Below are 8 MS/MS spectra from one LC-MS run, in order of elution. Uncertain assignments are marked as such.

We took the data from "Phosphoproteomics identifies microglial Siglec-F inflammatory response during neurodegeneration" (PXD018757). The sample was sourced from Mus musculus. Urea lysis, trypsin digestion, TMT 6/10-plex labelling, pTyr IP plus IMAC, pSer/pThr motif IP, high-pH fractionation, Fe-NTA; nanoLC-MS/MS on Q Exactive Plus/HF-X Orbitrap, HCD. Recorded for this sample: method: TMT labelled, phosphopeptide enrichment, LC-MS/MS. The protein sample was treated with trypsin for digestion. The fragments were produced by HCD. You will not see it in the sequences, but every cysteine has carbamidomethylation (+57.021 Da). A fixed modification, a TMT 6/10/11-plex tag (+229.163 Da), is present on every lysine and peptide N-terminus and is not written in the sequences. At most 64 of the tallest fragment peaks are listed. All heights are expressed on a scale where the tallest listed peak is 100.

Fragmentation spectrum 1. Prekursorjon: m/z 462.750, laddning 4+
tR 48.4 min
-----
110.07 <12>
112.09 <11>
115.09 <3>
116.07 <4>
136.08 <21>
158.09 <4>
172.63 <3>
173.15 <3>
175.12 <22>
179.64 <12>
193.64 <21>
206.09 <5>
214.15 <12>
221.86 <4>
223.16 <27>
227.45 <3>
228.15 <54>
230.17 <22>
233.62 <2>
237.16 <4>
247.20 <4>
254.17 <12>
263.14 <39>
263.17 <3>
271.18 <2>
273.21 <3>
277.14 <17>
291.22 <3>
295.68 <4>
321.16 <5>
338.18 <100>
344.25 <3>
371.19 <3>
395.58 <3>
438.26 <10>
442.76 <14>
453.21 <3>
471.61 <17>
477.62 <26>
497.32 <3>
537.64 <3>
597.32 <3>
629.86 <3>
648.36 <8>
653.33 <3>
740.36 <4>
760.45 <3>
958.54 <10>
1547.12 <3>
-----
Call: RS[Phospho]PTKSSLDYR [confident, 99%]
Matched peaks: [(175.12, "y1 +R"), (338.18, "y2 +Y"), (453.21, "y3 +D"), (653.33, "y5 +SL"), (740.36, "y6 +S"), (648.36, "y9^2 +PTK"), (193.64, "b1^2 +R"), (277.14, "b2^2 +S[Phospho]"), (158.09, "y1-17"), (321.16, "y2-17"), (228.15, "b2-98^2"), (438.26, "parent-98^4"), (112.09, "immonium R-17"), (136.08, "immonium Y"), (230.17, "intact tag")]

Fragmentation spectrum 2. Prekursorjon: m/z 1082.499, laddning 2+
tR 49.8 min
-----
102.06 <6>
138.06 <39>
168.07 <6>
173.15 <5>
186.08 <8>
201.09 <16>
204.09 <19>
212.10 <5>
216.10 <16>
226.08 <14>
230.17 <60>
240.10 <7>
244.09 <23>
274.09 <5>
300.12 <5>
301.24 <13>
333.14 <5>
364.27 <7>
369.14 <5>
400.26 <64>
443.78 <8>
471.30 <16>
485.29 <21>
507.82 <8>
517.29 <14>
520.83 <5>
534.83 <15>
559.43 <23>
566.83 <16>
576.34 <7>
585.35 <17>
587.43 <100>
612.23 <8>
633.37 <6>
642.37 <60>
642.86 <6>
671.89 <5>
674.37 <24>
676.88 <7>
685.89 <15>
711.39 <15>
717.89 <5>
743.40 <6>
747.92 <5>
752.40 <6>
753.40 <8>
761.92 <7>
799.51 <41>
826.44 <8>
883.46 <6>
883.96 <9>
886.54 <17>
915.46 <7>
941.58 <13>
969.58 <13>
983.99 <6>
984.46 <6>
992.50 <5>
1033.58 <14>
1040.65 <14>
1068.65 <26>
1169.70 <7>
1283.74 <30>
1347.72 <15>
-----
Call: KPDSM[Oxidation]VTNSS[Phospho]TENEA [likely, 80%]; or KPDSM[Oxidation]VTNSST[Phospho]ENEA [unlikely, 15%]
Positional isomers that this scan does not fully resolve.
Matched peaks, assuming the first: [(333.14, "y3 +NEA"), (587.43, "b1 +K"), (799.51, "b3 +PD"), (886.54, "b4 +S"), (1033.58, "b5 +M[Oxidation]"), (1347.72, "b8 +VTN"), (674.37, "b8^2"), (717.89, "b9^2 +S"), (201.09, "y2-18"), (969.58, "b5-64"), (1068.65, "b6-64"), (1169.70, "b7-64"), (1283.74, "b8-64"), (752.40, "b10-98^2"), (559.43, "a1"), (300.12, "internal-PDS"), (102.06, "immonium E"), (230.17, "intact tag")]

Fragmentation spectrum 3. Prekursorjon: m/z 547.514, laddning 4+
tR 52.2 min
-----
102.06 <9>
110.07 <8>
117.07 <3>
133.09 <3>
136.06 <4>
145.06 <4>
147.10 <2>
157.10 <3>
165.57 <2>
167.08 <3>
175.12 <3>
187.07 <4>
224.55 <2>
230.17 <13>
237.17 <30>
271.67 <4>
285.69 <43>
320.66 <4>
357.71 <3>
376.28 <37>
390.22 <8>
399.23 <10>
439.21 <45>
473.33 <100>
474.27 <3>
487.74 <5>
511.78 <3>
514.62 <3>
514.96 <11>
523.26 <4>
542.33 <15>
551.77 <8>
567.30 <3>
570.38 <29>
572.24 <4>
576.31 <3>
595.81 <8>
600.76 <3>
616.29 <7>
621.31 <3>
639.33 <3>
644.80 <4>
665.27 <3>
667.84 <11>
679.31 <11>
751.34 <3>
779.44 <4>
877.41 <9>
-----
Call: SRS[Phospho]PGT[Phospho]PAGEGSGSPPK [likely, 80%]; or S[Phospho]RSPGT[Phospho]PAGEGSGSPPK [unlikely, 15%]
Positional isomers that this scan does not fully resolve.
Matched peaks, assuming the first: [(376.28, "y1 +K"), (473.33, "y2 +P"), (237.17, "y2^2"), (570.38, "y3 +P"), (285.69, "y3^2"), (320.66, "b3^2 +SRS[Phospho]"), (572.24, "b8^2"), (600.76, "b9^2 +G"), (665.27, "b10^2 +E"), (542.33, "b3-98"), (271.67, "b3-98^2"), (877.41, "b6-98"), (439.21, "b6-98^2"), (487.74, "b7-98^2"), (523.26, "b8-98^2"), (551.77, "b9-98^2"), (616.29, "b10-98^2"), (644.80, "b11-98^2"), (117.07, "internal-GS-28"), (145.06, "internal-GS"), (187.07, "internal-GE"), (102.06, "immonium E"), (230.17, "intact tag")]

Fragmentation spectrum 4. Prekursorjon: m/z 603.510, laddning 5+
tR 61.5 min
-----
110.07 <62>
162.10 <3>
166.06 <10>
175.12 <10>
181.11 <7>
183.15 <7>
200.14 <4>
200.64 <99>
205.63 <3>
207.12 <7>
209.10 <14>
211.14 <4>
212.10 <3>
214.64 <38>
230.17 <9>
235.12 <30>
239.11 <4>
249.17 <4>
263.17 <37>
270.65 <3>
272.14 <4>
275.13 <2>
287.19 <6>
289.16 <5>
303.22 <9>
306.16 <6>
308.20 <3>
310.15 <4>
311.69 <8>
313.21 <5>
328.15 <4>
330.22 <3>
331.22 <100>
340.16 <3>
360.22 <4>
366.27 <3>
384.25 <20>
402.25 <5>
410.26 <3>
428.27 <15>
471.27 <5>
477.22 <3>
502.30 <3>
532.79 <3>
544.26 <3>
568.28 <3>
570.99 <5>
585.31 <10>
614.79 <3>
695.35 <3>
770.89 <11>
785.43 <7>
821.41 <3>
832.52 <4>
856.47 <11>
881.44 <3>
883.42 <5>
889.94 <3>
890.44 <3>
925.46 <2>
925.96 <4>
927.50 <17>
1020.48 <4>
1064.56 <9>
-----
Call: TPPPPLPHAHTPNQHHAASINS[Phospho]LNR [confident, 98%]
Matched peaks: [(175.12, "y1 +R"), (289.16, "y2 +N"), (402.25, "y3 +L"), (331.22, "b1 +T"), (428.27, "b2 +P"), (832.52, "b6"), (272.14, "y2-17"), (471.27, "y4-98"), (585.31, "y5-98"), (785.43, "y7-98"), (856.47, "y8-98"), (927.50, "y9-98"), (1064.56, "y10-98"), (532.79, "y10-98^2"), (770.89, "y14-98^2"), (821.41, "y15-98^2"), (889.94, "y16-98^2"), (925.46, "y17-98^2"), (410.26, "b2-18"), (303.22, "a1"), (181.11, "internal-HA-28"), (183.15, "internal-PL-28"), (207.12, "internal-PH-28"), (209.10, "internal-HA"), (211.14, "internal-PL"), (212.10, "internal-PN"), (235.12, "internal-PH"), (239.11, "internal-HT"), (275.13, "internal-HH"), (306.16, "internal-PHA"), (308.20, "internal-PPL"), (310.15, "internal-AHT"), (340.16, "internal-PNQ"), (477.22, "internal-PNQH"), (502.30, "internal-PPPPL"), (544.26, "internal-PHAHT"), (110.07, "immonium H"), (230.17, "intact tag"), (890.44, "y16-98^2 isotope"), (925.96, "y17-98^2 isotope")]

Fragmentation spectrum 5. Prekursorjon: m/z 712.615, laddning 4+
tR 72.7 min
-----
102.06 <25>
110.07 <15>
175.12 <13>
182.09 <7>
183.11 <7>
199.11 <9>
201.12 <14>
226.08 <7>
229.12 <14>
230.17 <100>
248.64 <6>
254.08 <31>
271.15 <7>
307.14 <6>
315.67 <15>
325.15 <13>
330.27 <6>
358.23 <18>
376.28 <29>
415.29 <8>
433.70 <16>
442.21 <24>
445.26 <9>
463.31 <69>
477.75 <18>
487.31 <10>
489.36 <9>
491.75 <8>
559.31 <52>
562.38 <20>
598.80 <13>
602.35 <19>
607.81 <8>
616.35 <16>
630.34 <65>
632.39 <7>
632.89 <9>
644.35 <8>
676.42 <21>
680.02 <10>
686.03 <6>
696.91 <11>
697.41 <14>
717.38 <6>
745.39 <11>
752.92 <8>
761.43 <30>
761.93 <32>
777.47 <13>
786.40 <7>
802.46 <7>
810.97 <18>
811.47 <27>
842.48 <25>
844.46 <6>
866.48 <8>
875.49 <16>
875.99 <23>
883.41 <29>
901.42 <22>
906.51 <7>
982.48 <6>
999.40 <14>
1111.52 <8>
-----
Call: QSNASS[Phospho]DVEVEEKETNVSK [probable, 90%]; or QSNAS[Phospho]SDVEVEEKETNVSK [unlikely, 5%]
Positional isomers that this scan does not fully resolve.
Matched peaks, assuming the first: [(376.28, "y1 +K"), (463.31, "y2 +S"), (562.38, "y3 +V"), (676.42, "y4 +N"), (777.47, "y5 +T"), (906.51, "y6 +E"), (632.39, "y7^2 +K"), (696.91, "y8^2 +E"), (761.43, "y9^2 +E"), (810.97, "y10^2 +V"), (875.49, "y11^2 +E"), (358.23, "b1 +Q"), (445.26, "b2 +S"), (559.31, "b3 +N"), (630.34, "b4 +A"), (717.38, "b5 +S"), (999.40, "b7 +S[Phospho]D"), (752.92, "y9-17^2"), (802.46, "y10-17^2"), (866.48, "y11-18^2"), (786.40, "b6-98"), (901.42, "b7-98"), (602.35, "a4"), (201.12, "internal-VE-28"), (229.12, "internal-VE"), (487.31, "internal-EK"), (616.35, "internal-EEK"), (745.39, "internal-EEKE"), (102.06, "immonium E"), (230.17, "intact tag"), (632.89, "y7^2 isotope"), (697.41, "y8^2 isotope"), (761.93, "y9^2 isotope"), (811.47, "y10^2 isotope"), (875.99, "y11^2 isotope")]

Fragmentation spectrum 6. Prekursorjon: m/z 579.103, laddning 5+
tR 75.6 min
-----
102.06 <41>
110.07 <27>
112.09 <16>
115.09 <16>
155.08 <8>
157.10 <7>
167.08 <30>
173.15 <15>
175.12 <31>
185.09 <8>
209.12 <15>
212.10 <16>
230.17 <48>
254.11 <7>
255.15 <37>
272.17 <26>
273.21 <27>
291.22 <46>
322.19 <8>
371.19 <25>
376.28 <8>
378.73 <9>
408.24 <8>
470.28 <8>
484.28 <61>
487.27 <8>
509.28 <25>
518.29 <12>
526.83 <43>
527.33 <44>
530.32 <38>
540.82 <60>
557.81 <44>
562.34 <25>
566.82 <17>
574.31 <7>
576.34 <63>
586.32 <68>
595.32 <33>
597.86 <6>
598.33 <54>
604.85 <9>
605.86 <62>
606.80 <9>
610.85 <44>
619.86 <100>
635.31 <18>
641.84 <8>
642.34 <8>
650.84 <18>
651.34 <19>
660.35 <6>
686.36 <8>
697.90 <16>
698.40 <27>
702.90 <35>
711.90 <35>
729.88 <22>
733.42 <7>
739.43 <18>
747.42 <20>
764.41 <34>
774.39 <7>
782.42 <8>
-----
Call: AADRLPNLASPSAEGPPRPS[Phospho]PGTAPR [confident, 99%]
Matched peaks: [(175.12, "y1 +R"), (272.17, "y2 +P"), (598.33, "y6"), (606.80, "y11^2"), (635.31, "y12^2 +G"), (487.27, "b3 +AAD"), (322.19, "b4^2 +R"), (378.73, "b5^2 +L"), (484.28, "b7^2 +PN"), (540.82, "b8^2 +L"), (576.34, "b9^2 +A"), (619.86, "b10^2 +S"), (711.90, "b12^2 +PS"), (747.42, "b13^2 +A"), (255.15, "y2-17"), (764.41, "y8-98"), (509.28, "y10-98^2"), (557.81, "y11-98^2"), (586.32, "y12-98^2"), (650.84, "y13-98^2"), (686.36, "y14-98^2"), (729.88, "y15-98^2"), (739.43, "b5-17"), (610.85, "b10-18^2"), (702.90, "b12-18^2"), (273.21, "a1"), (155.08, "internal-GP"), (157.10, "internal-SP-28"), (167.08, "internal-SP-18"), (185.09, "internal-SP"), (212.10, "internal-PN"), (408.24, "internal-GPPR"), (102.06, "immonium E"), (112.09, "immonium R-17"), (230.17, "intact tag"), (651.34, "y13-98^2 isotope")]

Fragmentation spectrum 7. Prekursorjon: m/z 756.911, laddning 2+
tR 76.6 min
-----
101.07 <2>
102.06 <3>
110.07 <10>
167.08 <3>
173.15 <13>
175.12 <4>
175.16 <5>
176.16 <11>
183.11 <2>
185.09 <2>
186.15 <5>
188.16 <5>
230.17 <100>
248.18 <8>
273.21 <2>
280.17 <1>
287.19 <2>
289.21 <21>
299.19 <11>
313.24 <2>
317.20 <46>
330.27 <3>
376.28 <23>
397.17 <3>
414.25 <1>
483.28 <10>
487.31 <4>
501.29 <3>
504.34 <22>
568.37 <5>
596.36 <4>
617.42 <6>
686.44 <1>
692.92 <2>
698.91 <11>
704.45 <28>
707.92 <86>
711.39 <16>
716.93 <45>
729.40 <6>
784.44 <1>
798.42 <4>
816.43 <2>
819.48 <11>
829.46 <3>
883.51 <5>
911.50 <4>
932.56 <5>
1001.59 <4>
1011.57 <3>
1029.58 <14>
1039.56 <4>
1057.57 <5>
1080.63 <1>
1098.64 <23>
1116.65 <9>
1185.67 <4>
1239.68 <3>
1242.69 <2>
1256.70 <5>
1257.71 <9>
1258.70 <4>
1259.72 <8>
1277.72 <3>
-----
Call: SPS[Phospho]IDSIQK [likely, 70%]; or S[Phospho]PSIDSIQK [unlikely, 30%]
Positional isomers that this scan does not fully resolve.
Matched peaks, assuming the first: [(376.28, "y1 +K"), (504.34, "y2 +Q"), (617.42, "y3 +I"), (704.45, "y4 +S"), (819.48, "y5 +D"), (932.56, "y6 +I"), (317.20, "b1 +S"), (414.25, "b2 +P"), (487.31, "y2-17"), (686.44, "y4-18"), (1001.59, "y7-98"), (1098.64, "y8-98"), (483.28, "b3-98"), (596.36, "b4-98"), (711.39, "b5-98"), (798.42, "b6-98"), (911.50, "b7-98"), (1039.56, "b8-98"), (289.21, "a1"), (707.92, "parent-98^2"), (101.07, "immonium Q"), (230.17, "intact tag")]

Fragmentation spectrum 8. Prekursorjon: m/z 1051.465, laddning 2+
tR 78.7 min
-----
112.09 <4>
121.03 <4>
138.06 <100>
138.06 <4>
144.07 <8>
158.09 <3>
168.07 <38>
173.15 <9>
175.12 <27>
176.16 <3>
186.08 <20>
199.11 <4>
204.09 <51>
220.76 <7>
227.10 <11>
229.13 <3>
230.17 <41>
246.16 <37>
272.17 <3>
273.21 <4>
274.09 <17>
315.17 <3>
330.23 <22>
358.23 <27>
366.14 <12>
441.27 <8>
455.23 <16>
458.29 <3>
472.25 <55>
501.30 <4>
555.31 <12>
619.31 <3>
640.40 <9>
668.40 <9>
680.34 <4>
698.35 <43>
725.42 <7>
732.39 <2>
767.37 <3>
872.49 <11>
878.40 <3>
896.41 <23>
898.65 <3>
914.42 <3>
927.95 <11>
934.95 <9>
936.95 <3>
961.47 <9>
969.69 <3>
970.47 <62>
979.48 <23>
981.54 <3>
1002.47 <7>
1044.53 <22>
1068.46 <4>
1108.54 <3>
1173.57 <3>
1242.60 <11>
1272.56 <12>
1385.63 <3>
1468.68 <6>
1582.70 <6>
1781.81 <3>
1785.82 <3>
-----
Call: QM[Oxidation]NLGFGDES[Phospho]PEPEAR [confident, 99%]
Matched peaks: [(175.12, "y1 +R"), (246.16, "y2 +A"), (472.25, "y4 +PE"), (698.35, "y6 +PE"), (358.23, "b1 +Q"), (619.31, "b3 +M[Oxidation]N"), (732.39, "b4 +L"), (1108.54, "b8"), (158.09, "y1-17"), (229.13, "y2-17"), (455.23, "y4-17"), (680.34, "y6-18"), (767.37, "y7-98"), (896.41, "y8-98"), (1068.46, "y10-98"), (1272.56, "y12-98"), (1385.63, "y13-98"), (441.27, "b2-64"), (555.31, "b3-64"), (668.40, "b4-64"), (725.42, "b5-64"), (872.49, "b6-64"), (1044.53, "b8-64"), (330.23, "a1"), (1002.47, "parent-98^2"), (112.09, "immonium R-17"), (230.17, "intact tag")]